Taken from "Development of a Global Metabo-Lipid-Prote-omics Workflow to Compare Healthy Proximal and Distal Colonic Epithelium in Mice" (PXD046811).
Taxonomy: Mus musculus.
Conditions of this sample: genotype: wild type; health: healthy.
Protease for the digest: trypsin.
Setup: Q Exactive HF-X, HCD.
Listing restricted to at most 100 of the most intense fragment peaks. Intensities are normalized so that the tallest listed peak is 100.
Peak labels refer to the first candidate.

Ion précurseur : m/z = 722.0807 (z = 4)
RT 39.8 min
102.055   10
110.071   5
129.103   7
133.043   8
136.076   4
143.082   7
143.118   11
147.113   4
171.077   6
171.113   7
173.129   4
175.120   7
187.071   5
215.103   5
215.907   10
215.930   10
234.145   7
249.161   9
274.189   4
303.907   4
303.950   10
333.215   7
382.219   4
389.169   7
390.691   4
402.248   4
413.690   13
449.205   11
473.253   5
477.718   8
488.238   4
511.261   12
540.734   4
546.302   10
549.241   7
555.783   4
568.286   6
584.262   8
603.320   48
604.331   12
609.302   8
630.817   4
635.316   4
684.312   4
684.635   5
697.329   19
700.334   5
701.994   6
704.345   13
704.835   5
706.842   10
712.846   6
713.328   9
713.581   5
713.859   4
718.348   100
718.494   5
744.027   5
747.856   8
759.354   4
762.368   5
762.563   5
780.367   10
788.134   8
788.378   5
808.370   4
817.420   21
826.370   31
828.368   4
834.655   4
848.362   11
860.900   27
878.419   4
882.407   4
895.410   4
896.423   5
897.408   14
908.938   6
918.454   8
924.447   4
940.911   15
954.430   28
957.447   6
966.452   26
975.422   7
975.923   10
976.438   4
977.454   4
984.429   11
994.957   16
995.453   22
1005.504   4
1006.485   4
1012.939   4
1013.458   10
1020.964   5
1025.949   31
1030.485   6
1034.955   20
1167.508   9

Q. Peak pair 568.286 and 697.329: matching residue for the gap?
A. Here the gap is 129.043, a match for glutamate (E) with its residue mass of 129.043.

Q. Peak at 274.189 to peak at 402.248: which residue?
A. A difference of 128.059 is observed; it matches glutamine (Q), residue mass 128.059.

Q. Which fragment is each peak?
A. y1 +R at 175.120 | y2 +V at 274.189 | y3 +Q at 402.248 | y5 +GS at 546.302 | y6 +G at 603.320 | y7 +D at 718.348 | y8 +V at 817.420 | y9 +T at 918.454 | y10 +S at 1005.504 | y16++ at 882.407 | y18++ +PA at 966.452 | y19++ +G at 994.957 | y20++ +A at 1030.485 | b4 at 382.219 | b5 +E at 511.261 | b6 +G at 568.286 | b7 +E at 697.329 | b8 +E at 826.370 | b8++ at 413.690 | b9 +A at 897.408 | b9++ at 449.205 | b10 +G at 954.430 | b10++ at 477.718 | b14++ at 704.345 | b15++ +S at 747.856 | b17++ +PE at 860.900 | b18++ +C[+57.0215] at 940.911 | b19++ +S at 984.429 | b20++ +T at 1034.955 | y7-H2O at 700.334 | y18-H2O++ at 957.447 | b8-H2O at 808.370 | b19-H2O++ at 975.422 | b19-NH3++ at 975.923 | b20-H2O++ at 1025.949 | internal EG at 187.071 | internal VD at 215.103 | immonium E at 102.055 | immonium C(cam) at 133.043 | y19++ isotope at 995.453

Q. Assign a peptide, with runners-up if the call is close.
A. RGPAEGEEAGPAERSPEC[+57.0215]STVDGGSQVR
Certainty: 0.99
Not ruled out: nothing close

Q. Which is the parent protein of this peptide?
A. Protein phosphatase 1 regulatory subunit 12C (Ppp1r12c, Q3UMT1), residues 633 to 660.

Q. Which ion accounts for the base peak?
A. m/z 718.348 corresponds to y7, i.e. the last 7 residues (DGGSQVR), charge 1+.

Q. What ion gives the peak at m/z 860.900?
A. mz=860.900; ion=b17++; description=the first 17 residues (RGPAEGEEAGPAERSPE), charge 2+

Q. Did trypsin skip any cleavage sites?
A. The chain stayed uncut after R1 and R14, which makes 2.